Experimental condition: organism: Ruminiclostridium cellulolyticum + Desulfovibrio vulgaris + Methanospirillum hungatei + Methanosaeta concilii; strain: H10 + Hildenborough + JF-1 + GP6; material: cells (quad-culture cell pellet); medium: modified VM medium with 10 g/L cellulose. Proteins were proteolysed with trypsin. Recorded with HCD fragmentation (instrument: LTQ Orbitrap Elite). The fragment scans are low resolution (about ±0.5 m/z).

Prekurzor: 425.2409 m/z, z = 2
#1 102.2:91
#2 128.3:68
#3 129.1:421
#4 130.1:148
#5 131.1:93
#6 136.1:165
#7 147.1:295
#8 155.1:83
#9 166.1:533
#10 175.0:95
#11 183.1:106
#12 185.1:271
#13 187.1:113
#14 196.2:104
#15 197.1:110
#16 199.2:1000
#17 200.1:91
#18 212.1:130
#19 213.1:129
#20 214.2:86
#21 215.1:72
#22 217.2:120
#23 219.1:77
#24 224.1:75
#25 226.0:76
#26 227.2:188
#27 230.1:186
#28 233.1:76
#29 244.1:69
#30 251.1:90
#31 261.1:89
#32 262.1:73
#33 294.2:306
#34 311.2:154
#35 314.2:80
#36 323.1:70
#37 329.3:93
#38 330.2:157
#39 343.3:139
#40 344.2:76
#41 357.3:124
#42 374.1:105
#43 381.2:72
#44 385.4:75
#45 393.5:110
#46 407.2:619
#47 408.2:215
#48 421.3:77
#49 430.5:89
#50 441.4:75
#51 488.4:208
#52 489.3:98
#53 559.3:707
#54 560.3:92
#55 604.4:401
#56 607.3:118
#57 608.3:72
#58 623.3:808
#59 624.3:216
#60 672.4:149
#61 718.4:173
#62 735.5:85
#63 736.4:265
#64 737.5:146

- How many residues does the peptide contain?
  Residues: 7.

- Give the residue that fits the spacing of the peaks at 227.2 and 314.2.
  Here the gap is 87.0, a match for serine (S) with its residue mass of 87.0.

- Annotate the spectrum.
  129.1 y1-H2O, 147.1 y1, 199.2 a2, 227.2 b2, 294.2 y2, 314.2 b3, 407.2 y3, 408.2 y3 isotope, 623.3 y5, 624.3 y5 isotope, 718.4 y6-H2O, 736.4 y6, 737.5 y6 isotope

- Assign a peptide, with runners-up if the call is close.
  LLSEIM[+15.9949]K
ID confidence: 0.99

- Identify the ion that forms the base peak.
  The signal at m/z 199.2 is annotated a2: the first 2 residues (LL), charge 1+, minus CO.

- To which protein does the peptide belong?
  Glycerol-3-phosphate dehydrogenase [NAD(P)+] (gpsA, B8I440, Ruminiclostridium cellulolyticum), residues 116 to 122.

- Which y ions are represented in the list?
  y1, y2, y3, y5 and y6.